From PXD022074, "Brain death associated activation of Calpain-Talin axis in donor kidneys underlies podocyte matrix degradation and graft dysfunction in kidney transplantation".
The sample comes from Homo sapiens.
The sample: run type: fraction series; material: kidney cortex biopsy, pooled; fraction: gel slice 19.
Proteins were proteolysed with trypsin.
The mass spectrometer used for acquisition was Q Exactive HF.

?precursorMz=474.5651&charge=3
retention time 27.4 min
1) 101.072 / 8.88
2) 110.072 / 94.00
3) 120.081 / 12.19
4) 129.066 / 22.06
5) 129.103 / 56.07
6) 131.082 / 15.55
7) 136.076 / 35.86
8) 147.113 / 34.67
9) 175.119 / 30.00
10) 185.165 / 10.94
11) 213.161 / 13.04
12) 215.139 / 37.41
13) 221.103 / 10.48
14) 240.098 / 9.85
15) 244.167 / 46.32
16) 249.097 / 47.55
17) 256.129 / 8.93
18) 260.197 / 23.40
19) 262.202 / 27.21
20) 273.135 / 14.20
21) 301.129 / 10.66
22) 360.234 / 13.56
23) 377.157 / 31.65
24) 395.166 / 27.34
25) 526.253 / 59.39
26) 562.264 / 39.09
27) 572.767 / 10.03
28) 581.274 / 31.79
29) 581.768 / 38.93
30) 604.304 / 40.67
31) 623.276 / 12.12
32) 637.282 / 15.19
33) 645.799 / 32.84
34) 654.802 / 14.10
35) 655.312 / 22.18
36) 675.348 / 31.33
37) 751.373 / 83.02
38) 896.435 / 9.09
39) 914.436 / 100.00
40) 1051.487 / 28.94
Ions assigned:
y1 +K	147.113
y3 +RG	360.234
y5 +ED	604.304
y6 +F	751.373
y7 +Y	914.436
y8 +H	1051.487
y8²⁺	526.253
y10²⁺ +EQ	654.802
y1-H2O	129.103
y9-H2O²⁺	581.274
y9-NH3²⁺	581.768
y10-H2O²⁺	645.799
a2	215.139
internal-HY-CO	273.135
internal-HY	301.129
internal-EQH-H2O	377.157
internal-EQH	395.166
imm Q	101.072
imm H	110.072
imm F	120.081
imm Y	136.076
Proposed sequence: IEQHYFEDRGK
Estimated probability: 0.99
Modified residues: none
Formula: C63H92N18O20
Calculated monoisotopic mass: 1420.6735 Da
Error: -0.0 ppm
Matched intensity: 67%
Species: Homo sapiens
Measured neutral mass: 1420.673 Da